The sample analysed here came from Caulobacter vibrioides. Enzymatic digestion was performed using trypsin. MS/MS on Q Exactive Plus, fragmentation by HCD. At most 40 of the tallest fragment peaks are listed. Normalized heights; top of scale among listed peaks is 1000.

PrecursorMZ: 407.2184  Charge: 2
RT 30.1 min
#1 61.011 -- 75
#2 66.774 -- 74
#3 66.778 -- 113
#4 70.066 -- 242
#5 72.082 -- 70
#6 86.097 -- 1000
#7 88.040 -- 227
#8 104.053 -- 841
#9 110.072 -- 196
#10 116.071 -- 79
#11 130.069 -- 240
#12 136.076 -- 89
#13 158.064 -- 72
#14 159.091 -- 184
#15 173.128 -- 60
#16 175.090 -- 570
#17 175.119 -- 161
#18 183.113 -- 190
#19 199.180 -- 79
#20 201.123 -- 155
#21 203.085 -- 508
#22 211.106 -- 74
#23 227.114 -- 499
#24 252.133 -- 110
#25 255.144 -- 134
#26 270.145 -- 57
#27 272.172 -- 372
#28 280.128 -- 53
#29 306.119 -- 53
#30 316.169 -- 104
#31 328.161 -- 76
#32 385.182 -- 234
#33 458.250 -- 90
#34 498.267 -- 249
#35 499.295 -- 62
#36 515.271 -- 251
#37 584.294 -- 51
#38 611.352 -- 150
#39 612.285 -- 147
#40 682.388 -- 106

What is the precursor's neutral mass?
Applying (m/z − 1.00728) × 2 yields 812.422 Da.

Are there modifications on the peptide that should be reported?
Nope.

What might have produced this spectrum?
MALLGTHA
Probability correct: 99%

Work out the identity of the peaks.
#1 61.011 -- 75 unassigned
#2 66.774 -- 74 unassigned
#3 66.778 -- 113 unassigned
#4 70.066 -- 242 unassigned
#5 72.082 -- 70 unassigned
#6 86.097 -- 1000 Imm-L/I
#7 88.040 -- 227 unassigned
#8 104.053 -- 841 Imm-M
#9 110.072 -- 196 Imm-H
#10 116.071 -- 79 unassigned
#11 130.069 -- 240 unassigned
#12 136.076 -- 89 unassigned
#13 158.064 -- 72 unassigned
#14 159.091 -- 184 unassigned
#15 173.128 -- 60 unassigned
#16 175.090 -- 570 a2
#17 175.119 -- 161 unassigned
#18 183.113 -- 190 unassigned
#19 199.180 -- 79 unassigned
#20 201.123 -- 155 unassigned
#21 203.085 -- 508 b2
#22 211.106 -- 74 unassigned
#23 227.114 -- 499 y2
#24 252.133 -- 110 unassigned
#25 255.144 -- 134 unassigned
#26 270.145 -- 57 unassigned
#27 272.172 -- 372 unassigned
#28 280.128 -- 53 unassigned
#29 306.119 -- 53 unassigned
#30 316.169 -- 104 b3
#31 328.161 -- 76 y3
#32 385.182 -- 234 y4
#33 458.250 -- 90 unassigned
#34 498.267 -- 249 y5
#35 499.295 -- 62 unassigned
#36 515.271 -- 251 unassigned
#37 584.294 -- 51 unassigned
#38 611.352 -- 150 y6
#39 612.285 -- 147 unassigned
#40 682.388 -- 106 y7

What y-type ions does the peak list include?
y2, y3, y4, y5, y6 and y7.

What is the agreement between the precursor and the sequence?
By calculation the m/z is 407.2180, which means an error of +1.0 ppm.

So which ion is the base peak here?
m/z 86.097, ion Imm-L/I, the immonium ion of leucine or isoleucine.

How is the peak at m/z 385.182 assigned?
Assignment for m/z 385.182: y4, i.e. the last 4 residues (GTHA), charge 1+.